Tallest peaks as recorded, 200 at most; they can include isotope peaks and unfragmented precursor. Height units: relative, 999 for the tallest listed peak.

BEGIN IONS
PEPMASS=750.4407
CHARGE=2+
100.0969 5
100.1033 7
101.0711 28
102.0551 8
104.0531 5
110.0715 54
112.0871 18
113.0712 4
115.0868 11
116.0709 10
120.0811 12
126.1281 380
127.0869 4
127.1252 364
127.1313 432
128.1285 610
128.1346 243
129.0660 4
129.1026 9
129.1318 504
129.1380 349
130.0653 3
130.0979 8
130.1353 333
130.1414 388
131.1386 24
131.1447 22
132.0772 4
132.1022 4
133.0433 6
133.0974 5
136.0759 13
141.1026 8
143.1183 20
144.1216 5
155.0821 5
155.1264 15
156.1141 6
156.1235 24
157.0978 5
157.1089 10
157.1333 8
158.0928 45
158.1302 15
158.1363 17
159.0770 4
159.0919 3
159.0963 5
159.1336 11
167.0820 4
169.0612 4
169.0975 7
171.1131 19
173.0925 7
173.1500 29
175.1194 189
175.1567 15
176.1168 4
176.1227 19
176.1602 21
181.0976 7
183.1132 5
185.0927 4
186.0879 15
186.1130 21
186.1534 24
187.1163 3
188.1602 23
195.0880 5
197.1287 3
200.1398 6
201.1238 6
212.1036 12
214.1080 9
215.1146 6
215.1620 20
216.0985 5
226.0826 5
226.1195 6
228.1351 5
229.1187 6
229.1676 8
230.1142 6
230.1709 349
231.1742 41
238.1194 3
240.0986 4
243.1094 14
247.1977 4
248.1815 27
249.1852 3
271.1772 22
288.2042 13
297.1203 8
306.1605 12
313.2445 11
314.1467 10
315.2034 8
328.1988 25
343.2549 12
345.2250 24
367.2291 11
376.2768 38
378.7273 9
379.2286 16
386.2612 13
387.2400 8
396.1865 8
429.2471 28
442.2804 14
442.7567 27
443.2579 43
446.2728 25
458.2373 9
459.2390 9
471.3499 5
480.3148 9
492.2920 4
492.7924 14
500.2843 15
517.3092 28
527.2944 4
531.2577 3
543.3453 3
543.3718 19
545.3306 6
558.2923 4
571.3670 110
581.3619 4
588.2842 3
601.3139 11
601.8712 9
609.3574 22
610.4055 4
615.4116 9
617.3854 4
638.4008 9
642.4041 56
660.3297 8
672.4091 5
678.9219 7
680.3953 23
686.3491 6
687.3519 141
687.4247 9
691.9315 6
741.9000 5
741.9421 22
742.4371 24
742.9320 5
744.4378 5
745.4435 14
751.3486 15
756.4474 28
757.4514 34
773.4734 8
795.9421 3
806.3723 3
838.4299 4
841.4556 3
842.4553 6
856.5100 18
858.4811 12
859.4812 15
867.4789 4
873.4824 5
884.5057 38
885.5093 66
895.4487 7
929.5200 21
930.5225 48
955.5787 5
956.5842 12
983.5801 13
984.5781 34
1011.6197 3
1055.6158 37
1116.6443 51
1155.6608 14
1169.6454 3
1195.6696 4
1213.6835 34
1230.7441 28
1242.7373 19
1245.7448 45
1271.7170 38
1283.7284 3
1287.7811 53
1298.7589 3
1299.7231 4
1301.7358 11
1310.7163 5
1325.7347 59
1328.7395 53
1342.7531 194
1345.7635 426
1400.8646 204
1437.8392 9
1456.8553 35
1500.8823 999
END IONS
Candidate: [TMT6plex]-LK[Succinyl]ANQVATGIR, 90%
Formula: C62[13C]4H115N18[15N]O20 | Share of listed intensity explained: 56% | Backbone bonds with an ion: 10 of 10 | Organism: Homo sapiens | Observed mass: 1498.867 Da | Stretches of unproven order: none
Marked peaks:
101.0711	immonium Q
112.0871	immonium R-17
126.1281	reporter ion
127.1252	reporter ion
127.1313	reporter ion
128.1285	reporter ion
128.1346	reporter ion
129.1318	reporter ion
129.1380	reporter ion
130.1353	reporter ion
130.1414	reporter ion
131.1386	reporter ion
131.1447	reporter ion
157.1089	y1-18
158.0928	y1-17
175.1194	y1
176.1227	y1+i
230.1709	intact tag
231.1742	intact tag+i
271.1772	y2-17
288.2042	y2
328.1988	y3-17
343.2549	b1
345.2250	y3
429.2471	y4-17
442.7567	b5^2
446.2728	y4
492.2920	b6^2
500.2843	y5-17
517.3092	y5
543.3718	a2
571.3670	b2
642.4041	b3
744.4378	y7
756.4474	b4
841.4556	y8-17
856.5100	a5
858.4811	y8
867.4789	b5-17
884.5057	b5
929.5200	y9
955.5787	a6
983.5801	b6
1155.6608	b8

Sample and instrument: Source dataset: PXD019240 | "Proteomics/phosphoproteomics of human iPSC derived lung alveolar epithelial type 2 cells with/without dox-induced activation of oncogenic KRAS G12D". The biological material was derived from Homo sapiens. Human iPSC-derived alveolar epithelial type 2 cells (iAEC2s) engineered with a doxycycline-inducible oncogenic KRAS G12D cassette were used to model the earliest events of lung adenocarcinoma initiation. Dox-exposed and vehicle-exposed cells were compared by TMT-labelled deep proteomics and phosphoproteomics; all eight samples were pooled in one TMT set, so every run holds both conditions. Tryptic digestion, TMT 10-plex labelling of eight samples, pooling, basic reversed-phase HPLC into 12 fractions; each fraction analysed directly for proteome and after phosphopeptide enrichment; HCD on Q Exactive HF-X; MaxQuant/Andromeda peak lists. Recorded for this sample: strain: iPSC line with NKX2-1 GFP and SFTPC tdTomato reporters; material: iPSC-derived alveolar epithelial type 2 cells; genotype: doxycycline-inducible KRAS G12D in AAVS1; extract: whole proteome; tmt mix: doxycycline vs vehicle. Proteolysis: trypsin. The mass spectrometer used for acquisition was Q Exactive HF-X. Charge deconvolution was applied to those fragments whose charge was readable.